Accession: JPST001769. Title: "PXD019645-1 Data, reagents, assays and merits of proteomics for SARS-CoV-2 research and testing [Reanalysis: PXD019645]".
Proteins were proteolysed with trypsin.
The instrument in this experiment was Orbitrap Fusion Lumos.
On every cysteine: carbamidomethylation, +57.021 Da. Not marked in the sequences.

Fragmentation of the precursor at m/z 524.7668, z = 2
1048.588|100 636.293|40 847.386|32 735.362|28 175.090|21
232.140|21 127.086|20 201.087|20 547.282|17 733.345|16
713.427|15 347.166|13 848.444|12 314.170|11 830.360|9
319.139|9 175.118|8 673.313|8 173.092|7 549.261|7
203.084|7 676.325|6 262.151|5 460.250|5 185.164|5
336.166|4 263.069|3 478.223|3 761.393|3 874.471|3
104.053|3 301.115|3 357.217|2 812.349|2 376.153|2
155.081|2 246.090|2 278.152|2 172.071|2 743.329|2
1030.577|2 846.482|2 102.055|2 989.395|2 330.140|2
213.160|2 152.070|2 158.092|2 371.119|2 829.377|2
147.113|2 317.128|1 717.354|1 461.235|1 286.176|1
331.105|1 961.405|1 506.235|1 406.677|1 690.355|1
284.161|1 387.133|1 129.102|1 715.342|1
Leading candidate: AEIVSASESR (99%)
Error: -0.6 ppm; Share of listed intensity explained: 29%; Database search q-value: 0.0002; Order not fixed by the main ion series: A1-E2, S7-E8
Annotated peaks: 102.055: immonium E, 158.092: y1-NH3+, 173.092: a2+, 175.118: y1+, 201.087: b2+, 262.151: y2+, 286.176: a3+, 314.170: b3+, 478.223: y4+, 549.261: y5+, 636.293: y6+, 717.354: y7-H2O+, 735.362: y7+, 848.444: y8+